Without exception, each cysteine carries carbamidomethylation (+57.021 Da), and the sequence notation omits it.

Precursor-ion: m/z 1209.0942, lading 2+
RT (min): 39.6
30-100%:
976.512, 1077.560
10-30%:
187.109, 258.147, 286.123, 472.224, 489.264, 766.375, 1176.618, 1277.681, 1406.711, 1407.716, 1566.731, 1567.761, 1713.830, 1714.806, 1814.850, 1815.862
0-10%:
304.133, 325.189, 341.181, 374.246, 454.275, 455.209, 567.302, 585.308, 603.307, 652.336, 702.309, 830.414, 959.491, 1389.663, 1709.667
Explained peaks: y3 (374.246); y4 (489.264); y5 (652.336); y6 (766.375); y8 (976.512); y9 (1077.560); y10 (1176.618); y11 (1277.681); y12 (1406.711); y13 (1566.731); y14 (1713.830); y15 (1814.850); b2 (187.109); b3 (258.147); b6 (603.307); y8-NH3 (959.491); y12-NH3 (1389.663); b5-H2O (472.224); b6-H2O (585.308); int(AMT-H2O) (286.123); int(AMT) (304.133); int(PLN) (325.189); y12 iso1 (1407.716); y15 iso1 (1815.862)
ID: SVAMTLTFCETVTPLNYDNLK
How sure: 99%
Lower-ranked matches: nothing close
PTMs: only the fixed ones
Molecular formula: C106H169N25O35S2
Mass error: +3.5 ppm
Explained intensity: 82%
Bond coverage: 14 of 20
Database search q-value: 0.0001
Stretches of unproven order: S1-V2, M4-L6, P14-L15, N19-K21

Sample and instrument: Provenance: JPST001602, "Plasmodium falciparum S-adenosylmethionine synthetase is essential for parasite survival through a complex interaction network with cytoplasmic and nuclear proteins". Conditions of this sample: organism: Plasmodium falciparum; strain: NF54; extract: streptavidin pull-down of biotinylated proteins; method: nanoLC-MS/MS Orbitrap Exploris 480 DDA positive mode. The proteins underwent trypsin digestion. The method of fragmentation was HCD.